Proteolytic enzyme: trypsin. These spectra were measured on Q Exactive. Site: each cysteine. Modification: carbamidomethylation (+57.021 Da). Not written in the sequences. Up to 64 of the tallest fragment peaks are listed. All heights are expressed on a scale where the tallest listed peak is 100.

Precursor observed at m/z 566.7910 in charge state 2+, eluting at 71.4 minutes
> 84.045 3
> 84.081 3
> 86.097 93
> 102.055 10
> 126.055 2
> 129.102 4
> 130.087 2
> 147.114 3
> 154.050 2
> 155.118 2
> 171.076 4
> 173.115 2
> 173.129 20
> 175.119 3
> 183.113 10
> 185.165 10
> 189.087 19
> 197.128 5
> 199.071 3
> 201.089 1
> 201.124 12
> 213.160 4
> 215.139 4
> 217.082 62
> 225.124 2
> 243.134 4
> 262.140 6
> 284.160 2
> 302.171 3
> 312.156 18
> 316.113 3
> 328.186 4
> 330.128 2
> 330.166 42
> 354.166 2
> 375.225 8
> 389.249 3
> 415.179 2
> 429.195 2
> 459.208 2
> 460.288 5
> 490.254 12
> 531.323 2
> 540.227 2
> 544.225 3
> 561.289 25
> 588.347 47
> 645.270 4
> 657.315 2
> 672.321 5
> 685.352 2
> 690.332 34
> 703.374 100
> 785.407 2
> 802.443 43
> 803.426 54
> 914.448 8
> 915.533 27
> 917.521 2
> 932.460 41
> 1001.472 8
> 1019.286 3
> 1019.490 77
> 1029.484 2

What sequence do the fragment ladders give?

The precursor is at m/z 566.7910, its charge is 2+, and its neutral mass is 1131.567 Da.

y series, C-terminal residue first, counted from water plus a proton (19.018):
y1 147.114: +128.096 = K
y2 262.140: +115.026 = D
y3 375.225: +113.085 = L/I
y4 490.254: +115.029 = D
y5 561.289: +71.035 = A
y6 690.332: +129.043 = E
y8 932.460: +242.128 = a gap that could be E + L/I, or K + N
y9 1019.490: +87.030 = S
What is left from the last y ion to MH+: 113.08 = L/I

b ladder from the N-terminus, baseline proton = 1.007:
b2 201.124: +200.117 = a gap that could be L/I + S, or T + V
b3 330.166: +129.042 = E

The complement of y 690.332 lies 113.08 from b 330.166: L/I

Calculated mass 1131.566 Da; matched peptide ISEIEADLDK. Note that the steps do not separate L from I.

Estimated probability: 99%
Fragment matches:
84.05  immonium E-H2O
84.08  immonium K-NH3
86.10  immonium L/I
102.06  immonium E
129.10  y(1)-H2O
130.09  y(1)-NH3
147.11  y(1)
173.13  a(2)
183.11  b(2)-H2O
201.09  EA internal
201.12  b(2)
215.14  EI-CO internal
225.12  EI-H2O internal
243.13  EI internal
262.14  y(2)
302.17  a(3)
312.16  b(3)-H2O
316.11  EAD internal
330.17  b(3)
375.23  y(3)
459.21  SEIE internal
490.25  y(4)
561.29  y(5)
672.32  y(6)-H2O
690.33  y(6)
785.41  y(7)-H2O
914.45  y(8)-H2O
932.46  y(8)
1001.47  y(9)-H2O
1019.49  y(9)
Probable second peptide in the scan: SELVDGAATLR (2+), giving y(1) 175.12, b(2) 217.08, y(3) 389.25, y(4) 460.29, y(5) 531.32, y(6) 588.35, y(7) 703.37, y(8) 802.44, y(9) 915.53